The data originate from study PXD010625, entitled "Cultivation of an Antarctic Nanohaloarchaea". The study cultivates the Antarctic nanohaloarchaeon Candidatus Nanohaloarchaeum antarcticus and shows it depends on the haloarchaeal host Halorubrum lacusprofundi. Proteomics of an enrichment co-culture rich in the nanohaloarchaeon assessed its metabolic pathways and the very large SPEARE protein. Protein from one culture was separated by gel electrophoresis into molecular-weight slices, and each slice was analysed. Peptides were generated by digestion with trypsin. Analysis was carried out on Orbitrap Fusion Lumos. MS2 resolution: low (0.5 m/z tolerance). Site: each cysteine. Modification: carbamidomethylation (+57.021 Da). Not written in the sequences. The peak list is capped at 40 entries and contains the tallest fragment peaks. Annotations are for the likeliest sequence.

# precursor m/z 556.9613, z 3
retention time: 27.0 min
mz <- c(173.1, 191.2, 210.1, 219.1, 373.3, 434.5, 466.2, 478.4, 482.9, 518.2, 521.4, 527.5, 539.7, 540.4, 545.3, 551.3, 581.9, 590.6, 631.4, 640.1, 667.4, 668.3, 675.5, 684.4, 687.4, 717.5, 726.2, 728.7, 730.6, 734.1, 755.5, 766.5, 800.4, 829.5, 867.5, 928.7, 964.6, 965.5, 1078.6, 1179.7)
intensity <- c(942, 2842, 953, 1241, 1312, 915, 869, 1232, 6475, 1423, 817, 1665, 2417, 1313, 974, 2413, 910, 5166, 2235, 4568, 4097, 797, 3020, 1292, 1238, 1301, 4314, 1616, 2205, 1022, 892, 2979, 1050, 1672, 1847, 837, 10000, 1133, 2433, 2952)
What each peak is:
ion	m/z
y3	466.2
y5	667.4
y6	766.5
y7	867.5
y7++	434.5
y8	964.6
y8++	482.9
y9	1078.6
y9++	539.7
y10	1179.7
y10++	590.6
y11++	640.1
y12++	675.5
y13++	726.2
b2	219.1
b4-H2O	373.3
a2	191.2
parent-H2O+++	551.3
y5 iso1	668.3
y8 iso1	965.5
Matches: {"AFTAVTNPTVNSYKR": "confident"}
Elemental formula: C74H117N21O23 | Theoretical neutral mass: 1667.8631 Da | Precursor error: -0.6 ppm | Share of listed intensity explained: 71% | Cleavages seen: 10 of 14 | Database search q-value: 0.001 | Observed mass: 1667.862 Da | Residues whose order the peaks leave open: A1-F2, N11-S12, Y13-R15